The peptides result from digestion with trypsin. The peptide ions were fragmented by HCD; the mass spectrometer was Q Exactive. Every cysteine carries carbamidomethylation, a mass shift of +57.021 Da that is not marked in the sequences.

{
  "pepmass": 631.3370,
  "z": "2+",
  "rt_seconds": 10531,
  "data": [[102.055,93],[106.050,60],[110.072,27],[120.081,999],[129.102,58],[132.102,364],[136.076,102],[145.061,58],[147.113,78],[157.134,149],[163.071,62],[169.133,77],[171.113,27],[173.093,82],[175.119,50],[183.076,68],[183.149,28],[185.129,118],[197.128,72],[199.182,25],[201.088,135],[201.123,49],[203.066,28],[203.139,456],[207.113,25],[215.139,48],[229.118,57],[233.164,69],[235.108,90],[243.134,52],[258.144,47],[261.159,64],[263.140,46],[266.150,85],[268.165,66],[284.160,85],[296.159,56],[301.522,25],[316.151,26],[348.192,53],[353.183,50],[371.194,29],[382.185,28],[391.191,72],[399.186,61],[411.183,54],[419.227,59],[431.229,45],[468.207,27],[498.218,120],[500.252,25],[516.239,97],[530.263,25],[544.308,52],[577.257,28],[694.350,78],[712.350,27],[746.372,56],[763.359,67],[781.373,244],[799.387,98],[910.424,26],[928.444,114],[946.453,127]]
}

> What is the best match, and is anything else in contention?
1. EAIDSPVSFLAL - 99%

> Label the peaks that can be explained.
a1 102.06 | imm F 120.08 | y1 132.10 | internal-PV-CO 169.13 | a2 173.09 | b2-H2O 183.08 | y2-H2O 185.13 | internal-PV 197.13 | b2 201.09 | internal-ID-CO 201.12 | internal-DS 203.07 | y2 203.14 | internal-SF-CO 207.11 | internal-ID 229.12 | internal-FL-CO 233.16 | internal-SF 235.11 | internal-FL 261.16 | internal-SPV-H2O 266.15 | internal-SPV 284.16 | b3-H2O 296.16 | internal-IDS 316.15 | internal-SFL 348.19 | internal-SPVS 371.19 | internal-DSPV 399.19 | b4-H2O 411.18 | internal-SFLA 419.23 | internal-PVSF 431.23 | b5-H2O 498.22 | b5 516.24 | b7-H2O 694.35 | b7 712.35 | b8-H2O 781.37 | b8 799.39 | b9-H2O 928.44 | b9 946.45

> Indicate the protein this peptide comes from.
Regulator of nonsense transcripts 1 homolog (Upf1, Q9VYS3, Drosophila melanogaster), residues 531 to 542; it is shared, with other genes numbering 7.